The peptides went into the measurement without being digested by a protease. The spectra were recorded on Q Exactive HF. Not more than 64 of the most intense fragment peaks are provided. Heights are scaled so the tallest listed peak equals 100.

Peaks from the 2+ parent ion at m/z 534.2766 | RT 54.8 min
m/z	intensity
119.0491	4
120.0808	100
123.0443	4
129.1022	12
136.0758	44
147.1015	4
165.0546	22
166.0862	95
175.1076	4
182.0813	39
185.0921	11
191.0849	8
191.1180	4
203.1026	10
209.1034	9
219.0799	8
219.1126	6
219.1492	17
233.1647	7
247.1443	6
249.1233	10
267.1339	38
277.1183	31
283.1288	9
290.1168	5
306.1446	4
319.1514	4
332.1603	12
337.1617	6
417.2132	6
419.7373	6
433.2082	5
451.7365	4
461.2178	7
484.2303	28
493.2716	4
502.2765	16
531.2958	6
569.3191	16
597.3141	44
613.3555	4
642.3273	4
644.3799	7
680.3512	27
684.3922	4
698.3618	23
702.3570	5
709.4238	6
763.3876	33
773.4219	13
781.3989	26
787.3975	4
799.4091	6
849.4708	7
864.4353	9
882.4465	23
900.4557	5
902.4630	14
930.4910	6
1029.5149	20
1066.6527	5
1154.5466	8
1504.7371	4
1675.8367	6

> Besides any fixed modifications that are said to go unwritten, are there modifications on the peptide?
Yes: oxidation on M1.

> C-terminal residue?
Phenylalanine, i.e. F.

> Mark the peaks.
166.0862 is y1 +F; 849.4708 is y7; 219.0799 is b2 +M(ox)A; 290.1168 is b3 +A; 531.2958 is b5 +KI; 644.3799 is b6 +L; 773.4219 is b7 +E; 902.4630 is b8 +E; 451.7365 is b8(2+); 277.1183 is y2-H2O; 709.4238 is b7-CH4SO; 191.0849 is a2; 502.2765 is parent-CH4SO(2+); 120.0808 is imm. F

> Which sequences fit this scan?
1) M(ox)AAKILEEF | high
Looks chimeric with: HAQFITTTF [z=2] - 209.1034 is b2; 267.1339 is y2; 337.1617 is b3; 484.2303 is b4; 597.3141 is b5; 698.3618 is b6; 799.4091 is b7; 900.4557 is b8